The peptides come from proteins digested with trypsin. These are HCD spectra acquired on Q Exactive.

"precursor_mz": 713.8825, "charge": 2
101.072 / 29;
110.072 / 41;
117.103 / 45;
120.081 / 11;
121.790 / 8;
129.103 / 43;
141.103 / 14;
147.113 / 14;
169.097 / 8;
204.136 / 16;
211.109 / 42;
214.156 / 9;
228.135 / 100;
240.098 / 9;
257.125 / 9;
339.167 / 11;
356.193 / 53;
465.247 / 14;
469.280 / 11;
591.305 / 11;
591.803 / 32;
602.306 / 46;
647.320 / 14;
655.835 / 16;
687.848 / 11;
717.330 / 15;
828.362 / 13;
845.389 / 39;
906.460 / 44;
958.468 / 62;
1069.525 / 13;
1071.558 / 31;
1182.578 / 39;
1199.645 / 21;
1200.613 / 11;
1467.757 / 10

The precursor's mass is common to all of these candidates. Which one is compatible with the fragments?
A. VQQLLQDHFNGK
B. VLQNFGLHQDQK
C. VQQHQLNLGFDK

Best fit: A

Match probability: 0.99
Peak labels: 147.113: y1, 204.136: y2, 465.247: y4, 602.306: y5, 717.330: y6, 845.389: y7, 958.468: y8, 1071.558: y9, 228.135: b2, 356.193: b3, 469.280: b4, 129.103: y1-H2O, 828.362: y7-NH3, 1182.578: y10-NH3, 591.305: y10-H2O++, 591.803: y10-NH3++, 655.835: y11-NH3++, 211.109: b2-NH3, 339.167: b3-NH3, 257.125: int QQ, 101.072: immonium Q, 110.072: immonium H, 120.081: immonium F